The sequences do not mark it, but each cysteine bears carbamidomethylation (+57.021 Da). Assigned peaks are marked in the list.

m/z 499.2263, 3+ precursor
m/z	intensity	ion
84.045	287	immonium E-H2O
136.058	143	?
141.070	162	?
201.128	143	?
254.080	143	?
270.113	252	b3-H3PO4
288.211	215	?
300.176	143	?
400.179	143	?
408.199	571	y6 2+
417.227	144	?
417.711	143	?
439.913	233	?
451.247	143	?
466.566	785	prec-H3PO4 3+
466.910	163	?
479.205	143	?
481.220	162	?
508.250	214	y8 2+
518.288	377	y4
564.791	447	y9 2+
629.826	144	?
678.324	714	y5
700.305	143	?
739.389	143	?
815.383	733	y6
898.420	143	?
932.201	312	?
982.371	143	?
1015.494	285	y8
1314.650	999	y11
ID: T(+79.97)GELSIHCTELR (very strong)
Modifications: phosphorylation on T1 | Matched intensity: 64% | Bond coverage: 6 of 11 | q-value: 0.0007 | Observed mass: 1494.657 Da | Order not shown by the fragments: G2-E3, S5-I6, T9-R12

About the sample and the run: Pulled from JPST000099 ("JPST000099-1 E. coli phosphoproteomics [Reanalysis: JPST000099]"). The biological material was derived from Escherichia coli. Experimental condition: extract: phosphopeptide enrichment. The digest was prepared with trypsin. The instrument used was TripleTOF 5600.